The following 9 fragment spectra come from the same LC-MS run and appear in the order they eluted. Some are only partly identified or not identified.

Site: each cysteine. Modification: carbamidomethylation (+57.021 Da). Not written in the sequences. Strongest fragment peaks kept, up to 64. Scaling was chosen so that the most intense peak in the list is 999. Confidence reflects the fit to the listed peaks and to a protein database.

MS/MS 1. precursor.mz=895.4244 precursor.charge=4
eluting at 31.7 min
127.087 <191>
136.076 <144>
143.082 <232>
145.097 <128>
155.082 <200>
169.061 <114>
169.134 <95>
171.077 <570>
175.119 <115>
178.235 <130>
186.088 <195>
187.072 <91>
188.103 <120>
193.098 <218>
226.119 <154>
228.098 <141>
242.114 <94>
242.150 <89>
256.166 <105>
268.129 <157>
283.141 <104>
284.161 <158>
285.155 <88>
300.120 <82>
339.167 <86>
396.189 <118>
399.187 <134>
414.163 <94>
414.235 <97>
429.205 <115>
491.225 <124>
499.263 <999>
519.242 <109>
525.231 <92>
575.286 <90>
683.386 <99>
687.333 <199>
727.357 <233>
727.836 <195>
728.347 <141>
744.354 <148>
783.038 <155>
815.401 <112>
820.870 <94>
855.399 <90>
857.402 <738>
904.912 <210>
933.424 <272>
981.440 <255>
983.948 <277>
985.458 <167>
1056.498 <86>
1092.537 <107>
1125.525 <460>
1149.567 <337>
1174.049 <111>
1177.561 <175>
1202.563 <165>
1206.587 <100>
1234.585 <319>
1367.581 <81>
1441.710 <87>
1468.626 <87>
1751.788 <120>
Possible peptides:
  GQTGEP(+15.99)GIAGFKGEQGPKGEP(+15.99)GP(+15.99)AGP(+15.99)QGAP(+15.99)GPAGEEGK - 15%
  GQTGEP(+15.99)GIAGFKGEQGP(+15.99)KGEP(+15.99)GPAGP(+15.99)QGAP(+15.99)GPAGEEGK - 5%
  GQTGEP(+15.99)GIAGFKGEQGP(+15.99)KGEP(+15.99)GP(+15.99)AGPQGAP(+15.99)GPAGEEGK - 5%
  anything else - 75%
The peaks do not settle the modification site.
Neutral mass: 3577.668 Da
Peak assignments (best match):
127.087 <191> "none"
136.076 <144> "none"
143.082 <232> "none"
145.097 <128> "none"
155.082 <200> "none"
169.061 <114> "b2-NH3"
169.134 <95> "none"
171.077 <570> "none"
175.119 <115> "none"
178.235 <130> "none"
186.088 <195> "b2"
187.072 <91> "none"
188.103 <120> "none"
193.098 <218> "none"
226.119 <154> "none"
228.098 <141> "none"
242.114 <94> "none"
242.150 <89> "none"
256.166 <105> "none"
268.129 <157> "none"
283.141 <104> "none"
284.161 <158> "none"
285.155 <88> "none"
300.120 <82> "none"
339.167 <86> "none"
396.189 <118> "none"
399.187 <134> "none"
414.163 <94> "none"
414.235 <97> "none"
429.205 <115> "y9 2+"
491.225 <124> "none"
499.263 <999> "none"
519.242 <109> "y5"
525.231 <92> "none"
575.286 <90> "none"
683.386 <99> "none"
687.333 <199> "y7"
727.357 <233> "none"
727.836 <195> "none"
728.347 <141> "b15-H2O 2+"
744.354 <148> "y8"
783.038 <155> "none"
815.401 <112> "none"
820.870 <94> "none"
855.399 <90> "none"
857.402 <738> "y9"
904.912 <210> "none"
933.424 <272> "none"
981.440 <255> "none"
983.948 <277> "none"
985.458 <167> "y11"
1056.498 <86> "b22 2+"
1092.537 <107> "none"
1125.525 <460> "none"
1149.567 <337> "none"
1174.049 <111> "none"
1177.561 <175> "none"
1202.563 <165> "none"
1206.587 <100> "none"
1234.585 <319> "none"
1367.581 <81> "none"
1441.710 <87> "none"
1468.626 <87> "none"
1751.788 <120> "none"

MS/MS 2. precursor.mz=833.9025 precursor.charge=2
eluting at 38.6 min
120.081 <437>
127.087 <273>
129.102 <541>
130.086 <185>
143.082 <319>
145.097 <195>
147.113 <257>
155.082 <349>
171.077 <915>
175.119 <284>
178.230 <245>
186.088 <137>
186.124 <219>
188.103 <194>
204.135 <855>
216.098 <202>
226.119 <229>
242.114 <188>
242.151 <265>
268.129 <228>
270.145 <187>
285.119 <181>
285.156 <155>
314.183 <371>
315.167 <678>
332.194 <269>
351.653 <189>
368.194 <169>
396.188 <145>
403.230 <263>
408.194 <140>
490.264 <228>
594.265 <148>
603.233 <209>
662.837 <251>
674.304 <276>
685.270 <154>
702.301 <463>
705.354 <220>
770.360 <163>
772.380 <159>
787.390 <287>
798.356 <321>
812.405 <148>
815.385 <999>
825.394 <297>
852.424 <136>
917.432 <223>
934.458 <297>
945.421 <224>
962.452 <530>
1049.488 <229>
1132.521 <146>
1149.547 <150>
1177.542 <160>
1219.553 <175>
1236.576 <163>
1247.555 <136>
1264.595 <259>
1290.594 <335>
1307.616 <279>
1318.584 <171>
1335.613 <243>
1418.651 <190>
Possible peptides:
  (+43.01)-RENCVLFSQSAQGK - 85%
  anything else - 15%
Source protein: C-type lectin domain family 3 member A (CLEC3A, O75596)
Taxon: Homo sapiens
Neutral mass: 1665.790 Da
Peak assignments:
120.081 <437> "immonium F"
127.087 <273> "none"
129.102 <541> "y1-H2O"
130.086 <185> "y1-NH3"
143.082 <319> "none"
145.097 <195> "none"
147.113 <257> "y1"
155.082 <349> "none"
171.077 <915> "none"
175.119 <284> "none"
178.230 <245> "none"
186.088 <137> "internal-QG"
186.124 <219> "y2-H2O"
188.103 <194> "internal-SQ-CO"
204.135 <855> "y2"
216.098 <202> "internal-SQ"
226.119 <229> "none"
242.114 <188> "none"
242.151 <265> "none"
268.129 <228> "none"
270.145 <187> "none"
285.119 <181> "none"
285.156 <155> "none"
314.183 <371> "y3-H2O"
315.167 <678> "y3-NH3"
332.194 <269> "y3"
351.653 <189> "none"
368.194 <169> "none"
396.188 <145> "none"
403.230 <263> "y4"
408.194 <140> "none"
490.264 <228> "y5"
594.265 <148> "none"
603.233 <209> "b4"
662.837 <251> "none"
674.304 <276> "a5"
685.270 <154> "b5-NH3"
702.301 <463> "b5"
705.354 <220> "y7"
770.360 <163> "none"
772.380 <159> "none"
787.390 <287> "a6"
798.356 <321> "b6-NH3"
812.405 <148> "none"
815.385 <999> "b6"
825.394 <297> "precursor-NH3 2+"
852.424 <136> "y8"
917.432 <223> "none"
934.458 <297> "a7"
945.421 <224> "b7-NH3"
962.452 <530> "b7"
1049.488 <229> "b8"
1132.521 <146> "none"
1149.547 <150> "a9"
1177.542 <160> "b9"
1219.553 <175> "none"
1236.576 <163> "none"
1247.555 <136> "b10-NH3"
1264.595 <259> "none"
1290.594 <335> "none"
1307.616 <279> "a11"
1318.584 <171> "b11-NH3"
1335.613 <243> "b11"
1418.651 <190> "none"

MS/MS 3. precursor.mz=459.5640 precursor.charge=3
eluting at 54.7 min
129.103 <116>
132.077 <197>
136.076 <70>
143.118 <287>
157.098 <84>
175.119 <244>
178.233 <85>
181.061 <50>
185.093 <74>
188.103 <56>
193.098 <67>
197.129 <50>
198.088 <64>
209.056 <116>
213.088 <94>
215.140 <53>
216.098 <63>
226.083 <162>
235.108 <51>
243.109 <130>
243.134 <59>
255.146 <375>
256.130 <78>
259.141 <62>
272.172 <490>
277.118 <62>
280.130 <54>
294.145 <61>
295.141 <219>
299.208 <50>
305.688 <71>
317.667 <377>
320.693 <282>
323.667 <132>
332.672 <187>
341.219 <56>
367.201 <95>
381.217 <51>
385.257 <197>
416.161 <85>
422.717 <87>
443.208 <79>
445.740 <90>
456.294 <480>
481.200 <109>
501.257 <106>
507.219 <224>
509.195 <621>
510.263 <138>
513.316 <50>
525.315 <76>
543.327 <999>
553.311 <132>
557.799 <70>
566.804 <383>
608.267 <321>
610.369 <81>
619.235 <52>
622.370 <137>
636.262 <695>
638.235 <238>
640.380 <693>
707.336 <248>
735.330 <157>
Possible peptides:
  NQLEEVPSALPR + an aluminium ion in place of three protons (+23.958 Da) (site open) - 90%
Source protein: Prolargin (PRELP, P51888)
Taxon: Homo sapiens
Neutral mass: 1375.670 Da
Peak assignments:
129.103 <116> "none"
132.077 <197> "none"
136.076 <70> "none"
143.118 <287> "none"
157.098 <84> "internal-PS-CO"
175.119 <244> "y1"
178.233 <85> "none"
181.061 <50> "none"
185.093 <74> "internal-PS"
188.103 <56> "none"
193.098 <67> "none"
197.129 <50> "internal-VP"
198.088 <64> "none"
209.056 <116> "none"
213.088 <94> "none"
215.140 <53> "none"
216.098 <63> "none"
226.083 <162> "b2-NH3"
235.108 <51> "none"
243.109 <130> "b2"
243.134 <59> "none"
255.146 <375> "y2-NH3"
256.130 <78> "internal-PSA"
259.141 <62> "none"
272.172 <490> "y2"
277.118 <62> "none"
280.130 <54> "none"
294.145 <61> "none"
295.141 <219> "none"
299.208 <50> "none"
305.688 <71> "none"
317.667 <377> "none"
320.693 <282> "y6 2+"
323.667 <132> "none"
332.672 <187> "none"
341.219 <56> "none"
367.201 <95> "none"
381.217 <51> "none"
385.257 <197> "y3"
416.161 <85> "none"
422.717 <87> "none"
443.208 <79> "none"
445.740 <90> "none"
456.294 <480> "y4"
481.200 <109> "a4"
501.257 <106> "none"
507.219 <224> "none"
509.195 <621> "b4"
510.263 <138> "none"
513.316 <50> "none"
525.315 <76> "y5-H2O"
543.327 <999> "y5"
553.311 <132> "none"
557.799 <70> "none"
566.804 <383> "none"
608.267 <321> "none"
610.369 <81> "none"
619.235 <52> "none"
622.370 <137> "y6-H2O"
636.262 <695> "none"
638.235 <238> "b5"
640.380 <693> "y6"
707.336 <248> "none"
735.330 <157> "none"

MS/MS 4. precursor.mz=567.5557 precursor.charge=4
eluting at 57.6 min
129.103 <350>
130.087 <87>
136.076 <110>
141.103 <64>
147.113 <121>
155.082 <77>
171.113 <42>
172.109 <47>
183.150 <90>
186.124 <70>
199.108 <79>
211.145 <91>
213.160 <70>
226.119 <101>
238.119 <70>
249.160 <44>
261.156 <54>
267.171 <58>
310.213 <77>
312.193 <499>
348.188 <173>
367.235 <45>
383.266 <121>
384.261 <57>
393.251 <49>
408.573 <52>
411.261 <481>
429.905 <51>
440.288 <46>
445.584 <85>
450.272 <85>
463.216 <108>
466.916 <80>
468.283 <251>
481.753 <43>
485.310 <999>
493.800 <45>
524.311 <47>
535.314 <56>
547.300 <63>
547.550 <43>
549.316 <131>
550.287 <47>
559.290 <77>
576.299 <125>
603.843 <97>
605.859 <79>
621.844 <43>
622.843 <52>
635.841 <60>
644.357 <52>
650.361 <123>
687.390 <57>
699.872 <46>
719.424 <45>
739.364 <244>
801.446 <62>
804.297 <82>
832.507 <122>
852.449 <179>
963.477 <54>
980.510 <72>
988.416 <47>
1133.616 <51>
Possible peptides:
  (+43.01)-KM(+15.99)PPRVPTAIHQLYLDSNK - 30%
  (+43.01)-KMP(+15.99)PRVPTAIHQLYLDSNK - 20%
  (+43.01)-KMPP(+15.99)RVPTAIHQLYLDSNK - 20%
  (+43.01)-KMPPRVP(+15.99)TAIHQLYLDSNK - 20%
  anything else - 10%
The peaks do not settle the modification site.
Source protein: Prolargin (PRELP, P51888)
Taxon: Homo sapiens
Neutral mass: 2266.194 Da
Peak assignments (best match):
129.103 <350> "y1-H2O"
130.087 <87> "y1-NH3"
136.076 <110> "immonium Y"
141.103 <64> "none"
147.113 <121> "y1"
155.082 <77> "none"
171.113 <42> "none"
172.109 <47> "b1"
183.150 <90> "none"
186.124 <70> "none"
199.108 <79> "none"
211.145 <91> "none"
213.160 <70> "none"
226.119 <101> "none"
238.119 <70> "none"
249.160 <44> "none"
261.156 <54> "y2"
267.171 <58> "none"
310.213 <77> "none"
312.193 <499> "none"
348.188 <173> "y3"
367.235 <45> "none"
383.266 <121> "none"
384.261 <57> "none"
393.251 <49> "none"
408.573 <52> "none"
411.261 <481> "none"
429.905 <51> "b11 3+"
440.288 <46> "none"
445.584 <85> "none"
450.272 <85> "none"
463.216 <108> "y4"
466.916 <80> "none"
468.283 <251> "none"
481.753 <43> "y8-H2O 2+"
485.310 <999> "none"
493.800 <45> "none"
524.311 <47> "none"
535.314 <56> "none"
547.300 <63> "none"
547.550 <43> "none"
549.316 <131> "none"
550.287 <47> "y9-H2O 2+"
559.290 <77> "y9 2+"
576.299 <125> "y5"
603.843 <97> "none"
605.859 <79> "none"
621.844 <43> "none"
622.843 <52> "none"
635.841 <60> "b11-NH3 2+"
644.357 <52> "b11 2+"
650.361 <123> "y17 3+"
687.390 <57> "none"
699.872 <46> "b12-NH3 2+"
719.424 <45> "none"
739.364 <244> "y6"
801.446 <62> "none"
804.297 <82> "none"
832.507 <122> "none"
852.449 <179> "y7"
963.477 <54> "y8-NH3"
980.510 <72> "y8"
988.416 <47> "none"
1133.616 <51> "b10-NH3"

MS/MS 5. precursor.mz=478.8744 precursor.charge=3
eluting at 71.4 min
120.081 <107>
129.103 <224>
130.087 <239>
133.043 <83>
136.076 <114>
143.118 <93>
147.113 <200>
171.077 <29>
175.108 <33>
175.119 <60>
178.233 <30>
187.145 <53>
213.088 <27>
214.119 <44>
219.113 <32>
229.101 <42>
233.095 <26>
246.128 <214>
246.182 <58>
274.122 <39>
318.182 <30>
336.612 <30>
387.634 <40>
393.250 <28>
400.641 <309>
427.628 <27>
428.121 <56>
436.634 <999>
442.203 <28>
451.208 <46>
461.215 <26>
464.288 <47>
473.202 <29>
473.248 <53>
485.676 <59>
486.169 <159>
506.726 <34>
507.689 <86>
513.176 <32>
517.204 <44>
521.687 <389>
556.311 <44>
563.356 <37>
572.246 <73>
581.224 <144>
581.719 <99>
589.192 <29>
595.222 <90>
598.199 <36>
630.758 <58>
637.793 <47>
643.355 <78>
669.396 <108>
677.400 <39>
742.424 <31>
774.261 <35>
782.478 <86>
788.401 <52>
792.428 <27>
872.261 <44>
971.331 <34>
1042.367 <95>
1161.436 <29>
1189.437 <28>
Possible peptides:
  CLMEGAGDVAFVK, carrying a calcium ion in place of two protons (+37.947 Da) at an undetermined site - 90%
Source protein: Serotransferrin (TF, Q29443)
Taxon: Bos taurus
Neutral mass: 1433.601 Da
Peak assignments:
120.081 <107> "immonium F"
129.103 <224> "y1-H2O"
130.087 <239> "y1-NH3"
133.043 <83> "a1"
136.076 <114> "none"
143.118 <93> "none"
147.113 <200> "y1"
171.077 <29> "none"
175.108 <33> "none"
175.119 <60> "none"
178.233 <30> "none"
187.145 <53> "none"
213.088 <27> "none"
214.119 <44> "none"
219.113 <32> "none"
229.101 <42> "none"
233.095 <26> "none"
246.128 <214> "a2"
246.182 <58> "y2"
274.122 <39> "b2"
318.182 <30> "internal-VAF"
336.612 <30> "none"
387.634 <40> "none"
393.250 <28> "y3"
400.641 <309> "none"
427.628 <27> "none"
428.121 <56> "none"
436.634 <999> "none"
442.203 <28> "none"
451.208 <46> "none"
461.215 <26> "none"
464.288 <47> "y4"
473.202 <29> "precursor-NH3 3+"
473.248 <53> "none"
485.676 <59> "none"
486.169 <159> "none"
506.726 <34> "y10-H2O 2+"
507.689 <86> "none"
513.176 <32> "none"
517.204 <44> "none"
521.687 <389> "none"
556.311 <44> "none"
563.356 <37> "y5"
572.246 <73> "y11-H2O 2+"
581.224 <144> "none"
581.719 <99> "none"
589.192 <29> "none"
595.222 <90> "none"
598.199 <36> "none"
630.758 <58> "none"
637.793 <47> "y12 2+"
643.355 <78> "none"
669.396 <108> "none"
677.400 <39> "none"
742.424 <31> "none"
774.261 <35> "none"
782.478 <86> "none"
788.401 <52> "none"
792.428 <27> "none"
872.261 <44> "b8"
971.331 <34> "b9"
1042.367 <95> "b10"
1161.436 <29> "a11"
1189.437 <28> "b11"

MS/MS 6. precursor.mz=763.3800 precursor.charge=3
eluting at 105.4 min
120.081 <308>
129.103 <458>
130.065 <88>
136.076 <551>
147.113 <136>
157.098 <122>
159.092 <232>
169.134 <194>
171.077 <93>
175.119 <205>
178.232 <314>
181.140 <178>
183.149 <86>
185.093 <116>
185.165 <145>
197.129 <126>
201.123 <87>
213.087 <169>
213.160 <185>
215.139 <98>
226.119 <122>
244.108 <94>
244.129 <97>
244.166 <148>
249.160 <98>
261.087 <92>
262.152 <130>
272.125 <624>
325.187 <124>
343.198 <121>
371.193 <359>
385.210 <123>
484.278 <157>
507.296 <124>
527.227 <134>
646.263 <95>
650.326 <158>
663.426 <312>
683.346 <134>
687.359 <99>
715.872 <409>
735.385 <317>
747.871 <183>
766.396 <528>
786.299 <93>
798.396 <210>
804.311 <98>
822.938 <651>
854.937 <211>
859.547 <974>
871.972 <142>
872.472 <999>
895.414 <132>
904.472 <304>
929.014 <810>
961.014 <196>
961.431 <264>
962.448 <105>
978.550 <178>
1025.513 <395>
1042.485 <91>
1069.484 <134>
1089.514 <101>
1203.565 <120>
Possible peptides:
  SCHAGFGSPAGWDVPVGALIQR(+6.02) - 60%
  anything else - 40%
Neutral mass: 2287.118 Da
Peak assignments:
120.081 <308> "immonium F"
129.103 <458> "none"
130.065 <88> "none"
136.076 <551> "none"
147.113 <136> "none"
157.098 <122> "none"
159.092 <232> "immonium W"
169.134 <194> "none"
171.077 <93> "none"
175.119 <205> "none"
178.232 <314> "none"
181.140 <178> "y1"
183.149 <86> "none"
185.093 <116> "none"
185.165 <145> "none"
197.129 <126> "none"
201.123 <87> "none"
213.087 <169> "none"
213.160 <185> "none"
215.139 <98> "none"
226.119 <122> "none"
244.108 <94> "none"
244.129 <97> "none"
244.166 <148> "none"
249.160 <98> "none"
261.087 <92> "none"
262.152 <130> "none"
272.125 <624> "none"
325.187 <124> "none"
343.198 <121> "none"
371.193 <359> "none"
385.210 <123> "none"
484.278 <157> "none"
507.296 <124> "none"
527.227 <134> "none"
646.263 <95> "none"
650.326 <158> "none"
663.426 <312> "y6"
683.346 <134> "none"
687.359 <99> "none"
715.872 <409> "none"
735.385 <317> "none"
747.871 <183> "none"
766.396 <528> "none"
786.299 <93> "b8-H2O"
798.396 <210> "none"
804.311 <98> "b8"
822.938 <651> "none"
854.937 <211> "none"
859.547 <974> "y8"
871.972 <142> "none"
872.472 <999> "none"
895.414 <132> "none"
904.472 <304> "none"
929.014 <810> "none"
961.014 <196> "none"
961.431 <264> "none"
962.448 <105> "none"
978.550 <178> "none"
1025.513 <395> "none"
1042.485 <91> "none"
1069.484 <134> "none"
1089.514 <101> "none"
1203.565 <120> "none"

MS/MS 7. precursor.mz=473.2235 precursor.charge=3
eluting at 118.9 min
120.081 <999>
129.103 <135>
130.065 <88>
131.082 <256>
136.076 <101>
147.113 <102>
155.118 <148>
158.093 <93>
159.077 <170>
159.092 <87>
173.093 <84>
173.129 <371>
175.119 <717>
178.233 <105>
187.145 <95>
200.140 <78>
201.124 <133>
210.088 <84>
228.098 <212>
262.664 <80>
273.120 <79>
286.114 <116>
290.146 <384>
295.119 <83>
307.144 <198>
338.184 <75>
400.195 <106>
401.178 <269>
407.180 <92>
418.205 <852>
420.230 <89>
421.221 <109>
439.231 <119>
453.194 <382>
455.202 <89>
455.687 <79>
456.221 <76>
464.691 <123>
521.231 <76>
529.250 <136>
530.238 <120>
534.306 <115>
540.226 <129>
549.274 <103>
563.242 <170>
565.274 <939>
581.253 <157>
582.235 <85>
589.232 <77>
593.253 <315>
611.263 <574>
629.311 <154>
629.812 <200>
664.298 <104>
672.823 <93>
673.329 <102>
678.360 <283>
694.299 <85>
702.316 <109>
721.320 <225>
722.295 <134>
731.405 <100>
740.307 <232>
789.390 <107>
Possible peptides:
  ASSIIDELFQDR plus an aluminium ion in place of three protons (+23.958 Da), site not determined - 90%
Source protein: Clusterin (CLU, P10909)
Taxon: Homo sapiens
Neutral mass: 1416.649 Da
Peak assignments:
120.081 <999> "immonium F"
129.103 <135> "none"
130.065 <88> "none"
131.082 <256> "a2"
136.076 <101> "none"
147.113 <102> "none"
155.118 <148> "none"
158.093 <93> "y1-NH3"
159.077 <170> "b2"
159.092 <87> "none"
173.093 <84> "none"
173.129 <371> "internal-SI-CO"
175.119 <717> "y1"
178.233 <105> "none"
187.145 <95> "none"
200.140 <78> "none"
201.124 <133> "internal-SI"
210.088 <84> "none"
228.098 <212> "b3-H2O"
262.664 <80> "none"
273.120 <79> "y2-NH3"
286.114 <116> "none"
290.146 <384> "y2"
295.119 <83> "none"
307.144 <198> "none"
338.184 <75> "none"
400.195 <106> "y3-H2O"
401.178 <269> "y3-NH3"
407.180 <92> "none"
418.205 <852> "y3"
420.230 <89> "none"
421.221 <109> "none"
439.231 <119> "none"
453.194 <382> "internal-SIID(+23.96)"
455.202 <89> "none"
455.687 <79> "none"
456.221 <76> "none"
464.691 <123> "y7-H2O 2+"
521.231 <76> "y8-H2O 2+"
529.250 <136> "none"
530.238 <120> "y8 2+"
534.306 <115> "none"
540.226 <129> "none"
549.274 <103> "none"
563.242 <170> "none"
565.274 <939> "y4"
581.253 <157> "none"
582.235 <85> "none"
589.232 <77> "none"
593.253 <315> "b6-H2O"
611.263 <574> "b6"
629.311 <154> "none"
629.812 <200> "none"
664.298 <104> "none"
672.823 <93> "none"
673.329 <102> "none"
678.360 <283> "y5"
694.299 <85> "none"
702.316 <109> "none"
721.320 <225> "none"
722.295 <134> "b7-H2O"
731.405 <100> "none"
740.307 <232> "b7"
789.390 <107> "y6-H2O"

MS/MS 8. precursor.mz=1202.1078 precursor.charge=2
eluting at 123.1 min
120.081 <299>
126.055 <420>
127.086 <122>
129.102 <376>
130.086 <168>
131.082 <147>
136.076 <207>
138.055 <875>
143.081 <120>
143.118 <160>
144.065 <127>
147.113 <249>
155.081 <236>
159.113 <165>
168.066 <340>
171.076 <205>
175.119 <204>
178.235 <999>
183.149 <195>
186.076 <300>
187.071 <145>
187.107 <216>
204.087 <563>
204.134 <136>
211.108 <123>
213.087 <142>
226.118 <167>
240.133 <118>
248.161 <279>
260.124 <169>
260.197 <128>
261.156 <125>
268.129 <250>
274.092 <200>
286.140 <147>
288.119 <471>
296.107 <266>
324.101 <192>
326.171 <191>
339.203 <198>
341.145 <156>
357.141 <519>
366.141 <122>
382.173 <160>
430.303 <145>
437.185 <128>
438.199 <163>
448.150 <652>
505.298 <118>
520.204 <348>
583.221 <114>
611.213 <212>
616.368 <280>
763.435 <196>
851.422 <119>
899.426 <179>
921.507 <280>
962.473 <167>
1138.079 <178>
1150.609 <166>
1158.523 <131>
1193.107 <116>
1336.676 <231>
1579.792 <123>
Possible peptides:
  SVLGDVGITEVFSDRADLSGITK, carrying an aluminium ion in place of three protons (+23.958 Da) at an undetermined site - 25%
  anything else - 75%
Neutral mass: 2402.201 Da
Peak assignments:
120.081 <299> "immonium F"
126.055 <420> "none"
127.086 <122> "none"
129.102 <376> "y1-H2O"
130.086 <168> "y1-NH3"
131.082 <147> "none"
136.076 <207> "none"
138.055 <875> "none"
143.081 <120> "none"
143.118 <160> "none"
144.065 <127> "none"
147.113 <249> "y1"
155.081 <236> "none"
159.113 <165> "a2"
168.066 <340> "none"
171.076 <205> "none"
175.119 <204> "none"
178.235 <999> "none"
183.149 <195> "none"
186.076 <300> "none"
187.071 <145> "none"
187.107 <216> "b2"
204.087 <563> "none"
204.134 <136> "none"
211.108 <123> "none"
213.087 <142> "none"
226.118 <167> "none"
240.133 <118> "none"
248.161 <279> "y2"
260.124 <169> "none"
260.197 <128> "none"
261.156 <125> "none"
268.129 <250> "none"
274.092 <200> "none"
286.140 <147> "none"
288.119 <471> "none"
296.107 <266> "none"
324.101 <192> "none"
326.171 <191> "none"
339.203 <198> "b4-H2O"
341.145 <156> "none"
357.141 <519> "none"
366.141 <122> "none"
382.173 <160> "none"
430.303 <145> "none"
437.185 <128> "none"
438.199 <163> "none"
448.150 <652> "none"
505.298 <118> "y5"
520.204 <348> "none"
583.221 <114> "none"
611.213 <212> "none"
616.368 <280> "none"
763.435 <196> "none"
851.422 <119> "none"
899.426 <179> "none"
921.507 <280> "none"
962.473 <167> "none"
1138.079 <178> "none"
1150.609 <166> "none"
1158.523 <131> "none"
1193.107 <116> "precursor-H2O 2+"
1336.676 <231> "none"
1579.792 <123> "none"

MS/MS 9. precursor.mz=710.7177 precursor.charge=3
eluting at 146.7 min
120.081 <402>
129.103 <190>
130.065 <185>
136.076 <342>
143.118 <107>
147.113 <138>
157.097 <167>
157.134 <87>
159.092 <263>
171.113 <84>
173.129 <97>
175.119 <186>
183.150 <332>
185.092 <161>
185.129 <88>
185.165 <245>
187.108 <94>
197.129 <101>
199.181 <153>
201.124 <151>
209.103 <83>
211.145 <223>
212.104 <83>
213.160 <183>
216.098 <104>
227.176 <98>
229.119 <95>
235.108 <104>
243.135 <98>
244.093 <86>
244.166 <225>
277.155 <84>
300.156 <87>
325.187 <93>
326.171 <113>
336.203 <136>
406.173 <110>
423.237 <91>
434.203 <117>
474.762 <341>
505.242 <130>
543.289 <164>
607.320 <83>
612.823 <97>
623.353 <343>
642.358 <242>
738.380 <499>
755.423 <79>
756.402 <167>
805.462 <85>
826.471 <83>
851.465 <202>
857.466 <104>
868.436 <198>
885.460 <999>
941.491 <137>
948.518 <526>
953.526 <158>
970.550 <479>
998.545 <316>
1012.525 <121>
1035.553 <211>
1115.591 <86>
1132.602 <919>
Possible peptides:
  (+43.01)-RITEVWGIPSPIDTVFTR - 75%
  anything else - 25%
Neutral mass: 2129.131 Da
Peak assignments:
120.081 <402> "immonium F"
129.103 <190> "none"
130.065 <185> "none"
136.076 <342> "none"
143.118 <107> "internal-GI-CO"
147.113 <138> "none"
157.097 <167> "internal-PS-CO"
157.134 <87> "none"
159.092 <263> "immonium W"
171.113 <84> "internal-GI"
173.129 <97> "internal-TV-CO"
175.119 <186> "y1"
183.150 <332> "internal-IP-CO"
185.092 <161> "internal-PS"
185.129 <88> "none"
185.165 <245> "none"
187.108 <94> "none"
197.129 <101> "none"
199.181 <153> "none"
201.124 <151> "internal-TV"
209.103 <83> "none"
211.145 <223> "internal-IP"
212.104 <83> "none"
213.160 <183> "none"
216.098 <104> "none"
227.176 <98> "none"
229.119 <95> "internal-EV"
235.108 <104> "none"
243.135 <98> "none"
244.093 <86> "none"
244.166 <225> "none"
277.155 <84> "none"
300.156 <87> "none"
325.187 <93> "none"
326.171 <113> "internal-PID"
336.203 <136> "none"
406.173 <110> "none"
423.237 <91> "y3"
434.203 <117> "none"
474.762 <341> "y8 2+"
505.242 <130> "none"
543.289 <164> "b4"
607.320 <83> "none"
612.823 <97> "none"
623.353 <343> "y5"
642.358 <242> "b5"
738.380 <499> "y6"
755.423 <79> "none"
756.402 <167> "none"
805.462 <85> "none"
826.471 <83> "none"
851.465 <202> "y7"
857.466 <104> "a7"
868.436 <198> "b7-NH3"
885.460 <999> "b7"
941.491 <137> "none"
948.518 <526> "y8"
953.526 <158> "none"
970.550 <479> "a8"
998.545 <316> "b8"
1012.525 <121> "none"
1035.553 <211> "y9"
1115.591 <86> "none"
1132.602 <919> "y10"

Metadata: Organism: Homo sapiens. Recorded for this sample: material: nucleus pulposus; clinical group: adolescent idiopathic scoliosis (young, non-degenerated); treatment: ex vivo explant culture with heavy arginine and lysine in hypoxia (1% oxygen); time: 7 days; medium: arginine- and lysine-free alpha-MEM with 10% dialysed FBS, Arg6 and Lys4. Cleavage enzyme: trypsin. Tandem mass spectra were obtained on Orbitrap Fusion Lumos by means of HCD fragmentation.